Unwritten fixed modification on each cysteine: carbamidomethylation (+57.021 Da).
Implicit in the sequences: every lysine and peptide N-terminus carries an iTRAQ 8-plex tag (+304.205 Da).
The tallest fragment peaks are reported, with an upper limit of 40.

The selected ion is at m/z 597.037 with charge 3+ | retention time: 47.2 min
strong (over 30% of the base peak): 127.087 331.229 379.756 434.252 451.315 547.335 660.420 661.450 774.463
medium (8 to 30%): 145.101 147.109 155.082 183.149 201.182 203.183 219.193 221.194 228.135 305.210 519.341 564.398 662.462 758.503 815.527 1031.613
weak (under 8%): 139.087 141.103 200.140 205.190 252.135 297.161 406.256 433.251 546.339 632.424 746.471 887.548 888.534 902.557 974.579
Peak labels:
- y1, 451.315
- y2, 564.398
- y3, 661.450
- y3 2+, 331.229
- y4, 758.503
- y4 2+, 379.756
- y5, 815.527
- y6, 902.557
- b1, 434.252
- b2, 547.335
- b3, 660.420
- b4, 774.463
- b5, 887.548
- b6, 974.579
- a1, 406.256
- a2, 519.341
- a3, 632.424
- a4, 746.471
- int. GP-CO, 127.087
- int. GP, 155.082
- int. LN-CO, 200.140
- int. LN, 228.135
- int. GPP, 252.135
- cleaved tag, 305.210
Hits: {"EILNISGPPLK": "99%"}
Modifications: only the fixed ones
Chemical formula: C68[13C]14H141N19[15N]2O22
Intensity explained: 83%
Bonds covered: 10 of 10
Precursor neutral mass: 1788.089 Da

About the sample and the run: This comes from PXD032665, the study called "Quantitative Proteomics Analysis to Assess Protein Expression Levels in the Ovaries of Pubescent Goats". Species sampled: Capra hircus. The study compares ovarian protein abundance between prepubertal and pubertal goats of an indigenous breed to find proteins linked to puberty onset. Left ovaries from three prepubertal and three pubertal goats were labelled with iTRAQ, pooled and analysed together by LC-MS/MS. The digest was prepared with trypsin. The data come from Q Exactive HF.